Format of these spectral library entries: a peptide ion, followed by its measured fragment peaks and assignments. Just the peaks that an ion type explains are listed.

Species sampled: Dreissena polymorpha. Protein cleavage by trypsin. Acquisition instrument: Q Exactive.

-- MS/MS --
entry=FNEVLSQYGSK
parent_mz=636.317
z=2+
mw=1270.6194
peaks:
101.071|10 = imm. Q
102.056|7 = imm. E
120.081|100 = imm. F
129.103|36 = y(1)-H2O
130.087|8 = y(1)-NH3
136.076|10 = imm. Y
147.113|15 = y(1)
173.128|4 = int LS-CO
183.113|7 = int LS-H2O
185.165|3 = int VL-CO
201.123|7 = int LS
213.160|3 = int VL
216.098|10 = int SQ
226.082|5 = int NE-H2O
229.118|4 = int EV
234.122|6 = a(2)
234.145|5 = y(2)
244.093|13 = int NE
245.093|20 = b(2)-NH3
262.118|41 = b(2)
291.167|16 = y(3)
343.161|8 = int NEV
374.134|11 = b(3)-NH3
391.161|23 = b(3)
454.231|25 = y(4)
490.231|4 = b(4)
565.264|7 = y(5)-NH3
582.288|4 = y(5)
669.321|34 = y(6)
764.393|4 = y(7)-H2O
782.405|44 = y(7)
881.475|19 = y(8)
992.500|4 = y(9)-H2O
1010.520|14 = y(9)
Confidence in the match: high

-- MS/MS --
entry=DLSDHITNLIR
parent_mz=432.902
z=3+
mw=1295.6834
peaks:
110.072|42 = imm. H
112.087|2 = imm. R-NH3
158.092|2 = y(1)-NH3
175.119|27 = y(1)
201.123|100 = a(2)
216.097|2 = int TN
223.155|13 = int HI-CO
229.118|3 = b(2)
251.151|4 = int HI
253.093|9 = int DH
271.177|2 = y(2)-NH3
288.203|10 = y(2)
322.114|18 = int SDH-H2O
340.125|25 = int SDH
401.288|3 = y(3)
453.209|2 = int LSDH
498.303|3 = y(4)-NH3
515.328|12 = y(4)
525.793|3 = y(9)-H2O++
534.796|3 = y(9)++
599.351|2 = y(5)-NH3
616.378|54 = y(5)
712.436|2 = y(6)-NH3
729.462|31 = y(6)
866.530|3 = y(7)
Confidence in the match: high